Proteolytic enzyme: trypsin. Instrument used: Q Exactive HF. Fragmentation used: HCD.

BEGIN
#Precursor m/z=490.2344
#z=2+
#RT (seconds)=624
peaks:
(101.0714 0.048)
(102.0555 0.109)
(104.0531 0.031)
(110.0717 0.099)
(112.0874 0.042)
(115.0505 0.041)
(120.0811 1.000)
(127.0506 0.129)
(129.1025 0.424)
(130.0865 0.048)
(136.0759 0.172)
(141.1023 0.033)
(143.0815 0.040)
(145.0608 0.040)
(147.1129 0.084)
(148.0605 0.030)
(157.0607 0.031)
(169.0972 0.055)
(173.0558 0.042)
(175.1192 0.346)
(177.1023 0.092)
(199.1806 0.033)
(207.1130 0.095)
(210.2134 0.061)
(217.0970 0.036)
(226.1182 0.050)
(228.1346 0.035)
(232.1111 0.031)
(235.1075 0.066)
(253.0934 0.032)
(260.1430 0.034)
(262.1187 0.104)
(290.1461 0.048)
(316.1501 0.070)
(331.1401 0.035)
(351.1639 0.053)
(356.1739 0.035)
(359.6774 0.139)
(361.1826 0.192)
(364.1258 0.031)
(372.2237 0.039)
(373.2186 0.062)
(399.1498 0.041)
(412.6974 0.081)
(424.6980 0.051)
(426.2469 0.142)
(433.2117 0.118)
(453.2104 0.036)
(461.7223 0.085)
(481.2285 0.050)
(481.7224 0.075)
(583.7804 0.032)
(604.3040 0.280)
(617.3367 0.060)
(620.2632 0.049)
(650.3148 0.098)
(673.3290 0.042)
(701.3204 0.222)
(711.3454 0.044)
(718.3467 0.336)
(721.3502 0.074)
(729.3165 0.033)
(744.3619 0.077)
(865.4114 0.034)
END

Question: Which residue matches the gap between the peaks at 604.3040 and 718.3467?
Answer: The distance between the peaks is 114.0427, which fits the residue mass of asparagine (N), 114.0429.

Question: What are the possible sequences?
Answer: GGFNDKADR (confidence 0.99)

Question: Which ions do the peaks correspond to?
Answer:
112.0874	imm. R-NH3
115.0505	b2
120.0811	imm. F
175.1192	y1
262.1187	b3
290.1461	y2
351.1639	y6-NH3++
359.6774	y6++
361.1826	y3
424.6980	y7-NH3++
433.2117	y7++
453.2104	y8-NH3++
461.7223	y8++
481.2285	precursor-H2O++
481.7224	precursor-NH3++
604.3040	y5
701.3204	y6-NH3
718.3467	y6
865.4114	y7

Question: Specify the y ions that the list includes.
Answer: y1, y2, y3, y5, y6, y7 and y8.

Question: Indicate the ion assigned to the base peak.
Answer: The peak at m/z 120.0811 is imm. F: the immonium ion of phenylalanine.

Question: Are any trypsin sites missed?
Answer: Total missed: 1 (after K6).

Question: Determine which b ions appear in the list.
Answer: b2 and b3.